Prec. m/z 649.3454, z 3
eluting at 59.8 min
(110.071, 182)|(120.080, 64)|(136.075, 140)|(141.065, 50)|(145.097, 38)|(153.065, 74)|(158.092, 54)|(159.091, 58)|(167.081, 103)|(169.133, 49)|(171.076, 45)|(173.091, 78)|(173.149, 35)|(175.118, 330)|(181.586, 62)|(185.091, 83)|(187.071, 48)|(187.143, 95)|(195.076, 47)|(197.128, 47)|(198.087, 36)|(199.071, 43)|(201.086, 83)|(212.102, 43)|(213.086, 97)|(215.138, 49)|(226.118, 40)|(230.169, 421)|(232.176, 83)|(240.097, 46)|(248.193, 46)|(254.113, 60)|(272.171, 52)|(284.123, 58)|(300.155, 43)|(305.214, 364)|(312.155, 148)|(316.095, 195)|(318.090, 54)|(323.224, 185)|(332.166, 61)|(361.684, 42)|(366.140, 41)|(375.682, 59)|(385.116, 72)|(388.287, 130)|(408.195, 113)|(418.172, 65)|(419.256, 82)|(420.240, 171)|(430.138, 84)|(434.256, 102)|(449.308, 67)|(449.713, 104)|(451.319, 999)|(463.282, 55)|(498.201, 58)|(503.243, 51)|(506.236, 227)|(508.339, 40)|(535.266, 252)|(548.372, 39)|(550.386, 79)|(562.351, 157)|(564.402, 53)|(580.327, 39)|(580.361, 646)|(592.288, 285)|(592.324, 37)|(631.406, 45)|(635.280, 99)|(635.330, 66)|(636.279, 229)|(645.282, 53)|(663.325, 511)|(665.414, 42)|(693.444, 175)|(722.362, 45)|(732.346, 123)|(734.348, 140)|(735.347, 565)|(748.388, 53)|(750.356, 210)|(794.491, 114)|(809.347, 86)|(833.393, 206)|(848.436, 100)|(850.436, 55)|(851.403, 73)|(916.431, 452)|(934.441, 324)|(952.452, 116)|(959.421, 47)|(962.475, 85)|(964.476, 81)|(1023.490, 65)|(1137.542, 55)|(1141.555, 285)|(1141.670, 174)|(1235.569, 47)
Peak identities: 451.32 y1 +K(+304.21), 580.36 y2 +E, 693.44 y3 +L, 794.49 y4 +T, 420.24 b1 +(+304.21)-D, 535.27 b2 +N(+0.98), 592.29 b3 +G, 663.33 b4 +A, 750.36 b5 +S, 851.40 b6 +T, 952.45 b7 +T, 1023.49 b8 +A, 562.35 y2-H2O, 732.35 b5-H2O, 833.39 b6-H2O, 934.44 b7-H2O, 1235.57 b10-H2O, 635.33 a4, 722.36 a5, 305.21 intact tag
Best match: (+304.21)-DN(+0.98)GASTTAETLEK(+304.21)
Certainty: 99%
Modifications: a TMTpro tag on the N-terminus, deamidation on N2 and a TMTpro tag on K13
Theoretical neutral mass: 1945.0137 Da
Mass error: +0.3 ppm
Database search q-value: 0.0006
Taxon: Mus musculus
Precursor neutral mass: 1945.014 Da
Residues the ladder does not order: none

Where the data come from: Species: Mus musculus. Recorded for this sample: material: chondrocytes; extract: total protein (unenriched); fraction: 11. Enzyme used for proteolysis: trypsin. Instrument = Orbitrap Fusion Lumos.